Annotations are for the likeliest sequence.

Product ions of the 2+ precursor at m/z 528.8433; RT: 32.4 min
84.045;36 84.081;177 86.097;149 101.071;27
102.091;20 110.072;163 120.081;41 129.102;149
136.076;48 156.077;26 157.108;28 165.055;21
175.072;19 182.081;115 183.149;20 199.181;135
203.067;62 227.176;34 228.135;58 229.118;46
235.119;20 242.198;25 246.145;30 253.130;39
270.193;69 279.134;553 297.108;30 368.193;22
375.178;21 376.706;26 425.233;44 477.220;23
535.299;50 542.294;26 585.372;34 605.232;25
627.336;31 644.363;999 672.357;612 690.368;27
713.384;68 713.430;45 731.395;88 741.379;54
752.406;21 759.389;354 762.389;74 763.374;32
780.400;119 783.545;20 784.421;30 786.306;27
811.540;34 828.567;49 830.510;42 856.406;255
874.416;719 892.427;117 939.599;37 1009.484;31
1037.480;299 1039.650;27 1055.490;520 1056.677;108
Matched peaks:
84.045  imm Q-NH3
84.081  imm K-NH3
86.097  imm L/I
101.071  imm Q
199.181  a2
227.176  b2
228.135  y2-H2O
229.118  y2-NH3
246.145  y2
783.545  a8
811.540  b8
830.510  y8
939.599  b9
1056.677  precursor
Candidates: {"LIKKATGVQV": 0.90}
Precursor mass error: +1.7 ppm
Bonds covered: 3 of 9
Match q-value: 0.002
Residues whose order the peaks leave open: K3-V8

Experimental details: The study covers Homo sapiens and Human immunodeficiency virus 1. Sample conditions: strain: CD4.221-C*12:02; material: B lymphoblastoid cells; treatment: HIV-1 NL4-3 PolV472A infection; genotype: virus Pol V472A mutant; time: 3 days post infection; extract: HLA class I peptides (W6/32 immunoprecipitation); fraction: even fraction pool. Undigested sample; no protease applied. Mass spectrometer used: Q Exactive HF.